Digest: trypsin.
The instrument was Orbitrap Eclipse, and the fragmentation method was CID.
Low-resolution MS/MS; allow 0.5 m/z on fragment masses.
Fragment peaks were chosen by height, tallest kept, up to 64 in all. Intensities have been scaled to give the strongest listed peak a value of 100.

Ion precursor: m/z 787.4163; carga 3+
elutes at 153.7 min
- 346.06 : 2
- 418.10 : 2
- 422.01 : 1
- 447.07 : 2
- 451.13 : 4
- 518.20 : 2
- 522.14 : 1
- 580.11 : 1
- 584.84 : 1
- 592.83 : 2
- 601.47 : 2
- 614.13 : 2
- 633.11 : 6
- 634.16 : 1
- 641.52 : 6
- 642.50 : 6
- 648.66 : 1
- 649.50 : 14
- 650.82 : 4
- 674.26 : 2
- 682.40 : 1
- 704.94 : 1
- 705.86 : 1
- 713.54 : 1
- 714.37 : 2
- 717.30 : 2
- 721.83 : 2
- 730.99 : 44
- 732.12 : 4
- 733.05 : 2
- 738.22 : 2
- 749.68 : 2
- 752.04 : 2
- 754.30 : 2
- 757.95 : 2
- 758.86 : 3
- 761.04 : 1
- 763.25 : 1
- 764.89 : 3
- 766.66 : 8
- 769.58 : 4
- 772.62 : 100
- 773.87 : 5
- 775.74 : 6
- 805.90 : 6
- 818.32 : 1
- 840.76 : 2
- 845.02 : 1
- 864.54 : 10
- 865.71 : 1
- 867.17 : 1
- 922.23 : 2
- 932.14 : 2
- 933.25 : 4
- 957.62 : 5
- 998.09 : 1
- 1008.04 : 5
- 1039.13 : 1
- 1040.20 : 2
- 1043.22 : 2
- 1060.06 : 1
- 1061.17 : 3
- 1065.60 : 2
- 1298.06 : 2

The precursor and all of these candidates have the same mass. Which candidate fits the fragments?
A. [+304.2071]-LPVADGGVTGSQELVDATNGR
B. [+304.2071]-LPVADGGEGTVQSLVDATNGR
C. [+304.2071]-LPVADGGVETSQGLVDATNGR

Option B, [+304.2071]-LPVADGGEGTVQSLVDATNGR. Compare the matched b and y ions: 10 for A, 13 for B and 10 for C.

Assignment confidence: almost certain
Marked peaks: 864.54 b15++, 633.11 y6+, 805.90 b14-H2O++, 1008.04 b18++, 957.62 b17++, 346.06 y3+, 447.07 y4+, 418.10 b1+, 634.16 y6+ 13C